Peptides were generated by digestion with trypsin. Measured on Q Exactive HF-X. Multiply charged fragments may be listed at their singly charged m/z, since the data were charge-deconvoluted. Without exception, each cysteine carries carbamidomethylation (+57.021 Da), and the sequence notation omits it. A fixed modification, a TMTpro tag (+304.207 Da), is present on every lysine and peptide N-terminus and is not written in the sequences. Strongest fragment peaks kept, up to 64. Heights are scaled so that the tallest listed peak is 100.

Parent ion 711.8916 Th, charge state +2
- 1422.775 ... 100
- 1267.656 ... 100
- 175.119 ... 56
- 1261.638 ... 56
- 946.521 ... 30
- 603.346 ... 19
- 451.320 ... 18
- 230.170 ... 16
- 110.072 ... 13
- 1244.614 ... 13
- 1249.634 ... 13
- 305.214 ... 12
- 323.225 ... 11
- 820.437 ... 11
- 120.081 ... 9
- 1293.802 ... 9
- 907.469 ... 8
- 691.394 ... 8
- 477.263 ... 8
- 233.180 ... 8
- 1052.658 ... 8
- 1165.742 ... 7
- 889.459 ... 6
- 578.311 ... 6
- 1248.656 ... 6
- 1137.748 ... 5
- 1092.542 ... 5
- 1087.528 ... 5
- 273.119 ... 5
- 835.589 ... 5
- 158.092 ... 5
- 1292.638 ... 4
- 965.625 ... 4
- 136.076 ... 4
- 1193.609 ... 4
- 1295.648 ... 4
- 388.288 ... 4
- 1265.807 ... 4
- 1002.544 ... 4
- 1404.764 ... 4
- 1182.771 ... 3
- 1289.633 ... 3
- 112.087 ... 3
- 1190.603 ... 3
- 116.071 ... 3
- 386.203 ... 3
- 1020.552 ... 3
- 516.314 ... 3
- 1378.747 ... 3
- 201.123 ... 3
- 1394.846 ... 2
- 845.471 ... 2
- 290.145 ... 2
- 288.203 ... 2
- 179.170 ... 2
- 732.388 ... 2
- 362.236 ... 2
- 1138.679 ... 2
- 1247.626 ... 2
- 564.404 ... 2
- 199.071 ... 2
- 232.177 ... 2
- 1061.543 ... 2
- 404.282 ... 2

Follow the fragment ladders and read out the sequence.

Given a precursor m/z of 711.8916 and a charge of 2+, the neutral mass equals 1421.769 Da.

y ladder as read from the C-terminus, with water plus a proton (19.018) as the base:
y1 175.119: +156.101 = R
y2 290.145: +115.026 = D
y4 516.314: +226.169 = tentatively L/I + L/I
y5 603.346: +87.032 = S
y6 732.388: +129.042 = E
y7 845.471: +113.083 = L/I
y8 946.521: +101.050 = T
y9 1061.543: +115.022 = D
Final y -> MH+: 361.23 = G with the terminal +304.21

The b-ion series, read from the N-terminus, with a start of 1.007 (one proton):
b1 362.236: +361.229 = G with the terminal +304.21
b2 477.263: +115.027 = D
b3 578.311: +101.048 = T
b4 691.394: +113.083 = L/I
b5 820.437: +129.043 = E
b6 907.469: +87.032 = S
b7 1020.552: +113.083 = L/I
b9 1248.656: +228.104 = a gap, perhaps D + L/I, or E + V, or M + P, or N + N
From the end of the b ladder to the whole peptide (MH+, less water): 156.11 = R

From b 1020.552, y 290.145 and the neutral mass: 113.09 = L/I

Peptide: GDTLESLLDR | calculated mass: 1421.769 Da. Caveat: nothing in these steps tells L from I.

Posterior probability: 99%
Interpreted peaks: 112.087 is immonium R-NH3; 158.092 is y1-NH3; 175.119 is y1; 273.119 is y2-NH3; 290.145 is y2; 305.214 is tag ion; 362.236 is b1; 386.203 is y3-NH3; 477.263 is b2; 516.314 is y4; 578.311 is b3; 603.346 is y5; 691.394 is b4; 732.388 is y6; 820.437 is b5; 845.471 is y7; 889.459 is b6-H2O; 907.469 is b6; 946.521 is y8; 1002.544 is b7-H2O; 1020.552 is b7; 1061.543 is y9; 1248.656 is b9; 1422.775 is precursor